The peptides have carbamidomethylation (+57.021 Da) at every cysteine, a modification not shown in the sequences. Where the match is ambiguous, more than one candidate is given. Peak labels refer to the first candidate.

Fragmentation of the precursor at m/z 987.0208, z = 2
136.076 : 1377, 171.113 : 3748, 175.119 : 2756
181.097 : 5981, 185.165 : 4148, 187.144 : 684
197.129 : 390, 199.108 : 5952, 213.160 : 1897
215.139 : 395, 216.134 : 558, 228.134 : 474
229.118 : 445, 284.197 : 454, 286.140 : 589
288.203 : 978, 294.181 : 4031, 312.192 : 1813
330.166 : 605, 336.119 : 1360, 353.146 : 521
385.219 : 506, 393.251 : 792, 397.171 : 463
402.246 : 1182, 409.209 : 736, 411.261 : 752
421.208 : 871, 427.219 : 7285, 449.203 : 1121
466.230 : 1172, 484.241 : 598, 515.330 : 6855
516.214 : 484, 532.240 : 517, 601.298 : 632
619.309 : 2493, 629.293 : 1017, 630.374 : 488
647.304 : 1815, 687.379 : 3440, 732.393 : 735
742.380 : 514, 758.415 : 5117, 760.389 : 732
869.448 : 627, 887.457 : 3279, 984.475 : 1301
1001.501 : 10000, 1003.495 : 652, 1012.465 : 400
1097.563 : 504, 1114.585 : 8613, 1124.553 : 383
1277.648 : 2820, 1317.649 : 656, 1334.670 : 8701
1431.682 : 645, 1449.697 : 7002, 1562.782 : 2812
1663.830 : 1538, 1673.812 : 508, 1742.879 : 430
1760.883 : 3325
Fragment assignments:
175.12,y1
288.20,y2
402.25,y3
515.33,y4
687.38,y6
758.42,y7
887.46,y8
1001.50,y9
1114.59,y10
1277.65,y11
1334.67,y12
1449.70,y13
1562.78,y14
1663.83,y15
1760.88,y16
213.16,b2
411.26,b4
385.22,y3-NH3
869.45,y8-H2O
984.48,y9-NH3
1097.56,y10-NH3
1317.65,y12-NH3
1431.68,y13-H2O
1742.88,y16-H2O
393.25,b4-H2O
185.17,a2
171.11,int(PT-CO)
181.10,int(PT-H2O)
187.14,int(TL-CO)
197.13,int(TL-H2O)
199.11,int(PT)
215.14,int(TL)
228.13,int(IN)
229.12,int(LD)
286.14,int(LDG)
294.18,int(LPT-H2O)
312.19,int(LPT)
330.17,int(TLD)
336.12,int(DGY)
427.22,int(PTLD)
449.20,int(LDGY)
484.24,int(PTLDG)
647.30,int(PTLDGY)
136.08,imm. Y
Call: VLPTLDGYINEAGDLNLR
Confidence: 0.99
Also possible: nothing close
Modified residues: none
Molecular formula: C87H141N23O29
Error: +0.2 ppm
Explained intensity: 89%
Bond coverage: 15 of 17
Observed mass: 1972.027 Da

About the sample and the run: Species listed for the study: Spodoptera frugiperda and Trichoplusia ni. Experimental condition: strain: Sf21; material: cells; extract: tryptic peptides, high pH reversed-phase prefractionated; method: MaxQuant Andromeda peak list, HCD FTMS. Digest: trypsin. Peaks come from MaxQuant's processed lists, in which most multiply charged fragments are given as 1+.